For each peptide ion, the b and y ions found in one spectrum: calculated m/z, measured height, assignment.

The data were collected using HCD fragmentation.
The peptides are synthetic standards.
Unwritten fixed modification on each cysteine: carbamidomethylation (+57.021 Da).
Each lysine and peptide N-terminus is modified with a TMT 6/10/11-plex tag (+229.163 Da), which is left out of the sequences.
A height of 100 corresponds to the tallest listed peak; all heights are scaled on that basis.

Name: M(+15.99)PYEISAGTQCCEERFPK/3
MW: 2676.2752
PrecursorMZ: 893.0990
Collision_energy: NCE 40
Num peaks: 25
376.276 97 y1+
377.206 36 b1+
388.753 12 y4++
453.274 14 y5++
473.328 100 y2+
597.811 7 y7++
620.397 30 y3+
677.826 5 y8++
766.364 12 b4+
776.498 12 y4+
820.890 13 y11++
856.408 19 y12++
899.924 31 y13++
905.541 12 y5+
956.466 25 y14++
1020.988 14 y15++
1102.519 7 y16++
1151.046 22 y17++
1194.614 11 y7+
1354.645 11 y8+
1482.703 8 y9+
1483.676 8 b11+
1640.772 16 y11+
1711.809 8 y12+
1798.841 13 y13+

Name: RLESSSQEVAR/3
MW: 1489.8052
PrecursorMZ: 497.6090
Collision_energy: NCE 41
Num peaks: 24
175.119 100 y1+
193.639 26 b1++
246.156 24 y2+
314.703 24 b3++
345.224 43 y3+
358.219 4 b4++
386.271 6 b1+
401.735 10 b5++
445.251 18 b6++
474.267 42 y4+
509.280 53 b7++
573.801 69 b8++
602.326 26 y5+
623.335 11 b9++
628.398 3 b3+
658.854 7 b10++
689.358 31 y6+
776.390 15 y7+
863.422 22 y8+
889.494 7 b6+
992.464 11 y9+
1017.553 7 b7+
1105.548 6 y10+
1146.595 12 b8+

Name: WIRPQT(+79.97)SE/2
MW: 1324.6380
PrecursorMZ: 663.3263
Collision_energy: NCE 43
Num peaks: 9
148.060 14 y1+
235.092 16 y2+
391.747 24 b4++
416.250 100 b1+
455.777 15 b5++
529.334 64 b2+
685.435 6 b3+
782.487 9 b4+
1091.560 10 b6+

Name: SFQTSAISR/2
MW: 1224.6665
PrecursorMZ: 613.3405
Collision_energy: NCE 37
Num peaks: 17
175.119 86 y1+
262.151 15 y2+
317.202 38 b1+
375.235 7 y3+
381.709 24 y7++
446.272 11 y4+
464.271 21 b2+
533.304 15 y5+
592.329 37 b3+
634.352 23 y6+
693.377 19 b4+
762.410 38 y7+
780.409 42 b5+
851.446 100 b6+
909.479 35 y8+
964.530 29 b7+
1051.562 31 b8+